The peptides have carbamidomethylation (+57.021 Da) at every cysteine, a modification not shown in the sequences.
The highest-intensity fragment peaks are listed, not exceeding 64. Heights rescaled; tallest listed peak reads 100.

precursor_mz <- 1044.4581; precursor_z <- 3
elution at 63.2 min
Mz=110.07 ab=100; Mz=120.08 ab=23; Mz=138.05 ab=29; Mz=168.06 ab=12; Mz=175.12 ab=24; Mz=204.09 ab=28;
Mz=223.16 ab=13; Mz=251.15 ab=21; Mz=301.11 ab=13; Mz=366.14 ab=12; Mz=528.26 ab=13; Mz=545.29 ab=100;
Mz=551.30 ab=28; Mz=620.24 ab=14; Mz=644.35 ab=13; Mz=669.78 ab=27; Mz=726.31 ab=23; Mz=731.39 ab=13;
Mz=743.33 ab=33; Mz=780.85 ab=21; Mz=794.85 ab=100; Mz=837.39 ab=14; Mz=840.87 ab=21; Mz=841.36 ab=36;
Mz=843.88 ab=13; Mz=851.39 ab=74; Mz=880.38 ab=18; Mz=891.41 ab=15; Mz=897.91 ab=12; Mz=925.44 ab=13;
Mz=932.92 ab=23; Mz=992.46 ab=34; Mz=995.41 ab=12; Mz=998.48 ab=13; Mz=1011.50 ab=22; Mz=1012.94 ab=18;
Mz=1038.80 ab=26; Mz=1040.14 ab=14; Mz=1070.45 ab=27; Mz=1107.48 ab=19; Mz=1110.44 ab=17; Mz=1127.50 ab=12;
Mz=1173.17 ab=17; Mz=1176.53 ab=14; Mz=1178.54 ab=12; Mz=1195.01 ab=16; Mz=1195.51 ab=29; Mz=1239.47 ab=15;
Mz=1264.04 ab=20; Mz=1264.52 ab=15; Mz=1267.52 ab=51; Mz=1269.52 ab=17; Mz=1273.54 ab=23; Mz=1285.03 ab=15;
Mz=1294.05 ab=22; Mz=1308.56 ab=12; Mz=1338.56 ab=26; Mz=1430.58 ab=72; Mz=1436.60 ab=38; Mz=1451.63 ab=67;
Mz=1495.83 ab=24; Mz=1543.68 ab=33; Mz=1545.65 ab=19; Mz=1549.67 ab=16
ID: LGFCQHHDDEVLHLYCDTCSVPICR (99%)
Molecular formula: C132H199N39O42S4; Calculated monoisotopic mass: 3130.3518 Da; Error: +0.2 ppm; Source protein: E3 ubiquitin-protein ligase TRIM71 (TRIM71, Q2Q1W2); Location: 275-299; Taxon: Homo sapiens; Precursor neutral mass: 3130.352 Da; Residues the ladder does not order: L1-H6, P22-C24
Peak labels: {"immonium H": 110.07, "immonium F": 120.08, "y1": 175.12, "internal-LH-28": 223.16, "internal-LH": 251.15, "y4-17": 528.26, "y4": 545.29, "b10^2": 620.24, "y5": 644.35, "b11^2": 669.78, "b12^2": 726.31, "y6": 731.39, "b6": 743.33, "b13^2": 794.85, "y13^2": 840.87, "b14^2": 851.39, "b7": 880.38, "y7": 891.41, "b15^2": 932.92, "y8": 992.46, "b8": 995.41, "b16^2": 1012.94, "b17^2": 1070.45, "y9": 1107.48, "b9": 1110.44, "y19^2": 1195.01, "y19^2+i": 1195.51, "b10": 1239.47, "y10": 1267.52, "b21-18^2": 1285.03, "b21^2": 1294.05, "b11": 1338.56, "y11": 1430.58, "b12": 1451.63, "y12": 1543.68}

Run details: Taxon: Homo sapiens. The sample: extract: whole proteome; method: triplex SILAC (light/medium/heavy), basic reversed-phase fractionation, Q Exactive; silac mix: light lenalidomide 1 uM, medium lenalidomide 10 uM, heavy DMSO; fraction: 07. The proteins were cleaved with trypsin. For these spectra the fragmentation method was HCD.